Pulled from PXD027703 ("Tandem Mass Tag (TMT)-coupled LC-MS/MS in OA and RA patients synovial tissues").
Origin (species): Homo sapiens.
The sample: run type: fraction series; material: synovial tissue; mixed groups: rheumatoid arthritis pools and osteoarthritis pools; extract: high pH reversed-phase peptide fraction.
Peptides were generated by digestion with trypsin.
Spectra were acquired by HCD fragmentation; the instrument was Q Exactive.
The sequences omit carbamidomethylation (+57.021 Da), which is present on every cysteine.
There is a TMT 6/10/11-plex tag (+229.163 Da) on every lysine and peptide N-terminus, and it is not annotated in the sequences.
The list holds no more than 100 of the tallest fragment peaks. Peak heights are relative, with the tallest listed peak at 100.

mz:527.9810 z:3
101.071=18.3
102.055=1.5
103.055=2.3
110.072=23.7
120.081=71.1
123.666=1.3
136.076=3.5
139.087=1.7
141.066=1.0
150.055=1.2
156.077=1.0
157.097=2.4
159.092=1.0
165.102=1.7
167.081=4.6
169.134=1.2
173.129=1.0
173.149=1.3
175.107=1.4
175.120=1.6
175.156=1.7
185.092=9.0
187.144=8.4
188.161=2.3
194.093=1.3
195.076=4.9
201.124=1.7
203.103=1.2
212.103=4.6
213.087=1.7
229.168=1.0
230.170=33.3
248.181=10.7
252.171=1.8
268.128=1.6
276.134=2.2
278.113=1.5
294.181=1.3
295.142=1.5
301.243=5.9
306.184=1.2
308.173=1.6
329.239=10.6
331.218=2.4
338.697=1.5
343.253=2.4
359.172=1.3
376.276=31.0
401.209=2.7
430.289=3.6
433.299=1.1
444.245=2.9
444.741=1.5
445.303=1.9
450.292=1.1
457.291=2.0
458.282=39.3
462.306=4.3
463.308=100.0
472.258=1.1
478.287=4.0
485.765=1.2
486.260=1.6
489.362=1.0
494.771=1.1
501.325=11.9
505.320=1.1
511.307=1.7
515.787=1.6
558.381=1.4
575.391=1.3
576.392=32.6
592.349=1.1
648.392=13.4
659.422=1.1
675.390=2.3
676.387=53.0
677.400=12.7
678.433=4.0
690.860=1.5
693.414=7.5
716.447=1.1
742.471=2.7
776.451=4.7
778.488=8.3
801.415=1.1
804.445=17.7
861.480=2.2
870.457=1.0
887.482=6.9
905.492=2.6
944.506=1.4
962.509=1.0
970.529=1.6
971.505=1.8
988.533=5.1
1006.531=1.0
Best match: VEAFQTTISK (99%)
Matched intensity: 73%
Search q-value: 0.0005
Taxon: Homo sapiens
Residues whose order the peaks leave open: A3-F4
Annotation: 376.276 (y(1)); 463.308 (y(2)); 576.392 (y(3)); 778.488 (y(5)); 329.239 (b(1)); 458.282 (b(2)); 676.387 (b(4)); 804.445 (b(5)); 905.492 (b(6)); 558.381 (y(3)-H2O); 511.307 (b(3)-H2O); 887.482 (b(6)-H2O); 988.533 (b(7)-H2O); 301.243 (a(1)); 430.289 (a(2)); 501.325 (a(3)); 648.392 (a(4)); 776.451 (a(5)); 173.129 (internal IS-CO); 175.107 (internal TT-CO); 185.092 (internal TT-H2O); 201.124 (internal IS); 203.103 (internal TT); 276.134 (internal FQ); 444.245 (internal QTTI); 101.071 (Imm-Q); 102.055 (Imm-E); 120.081 (Imm-F); 230.170 (intact tag)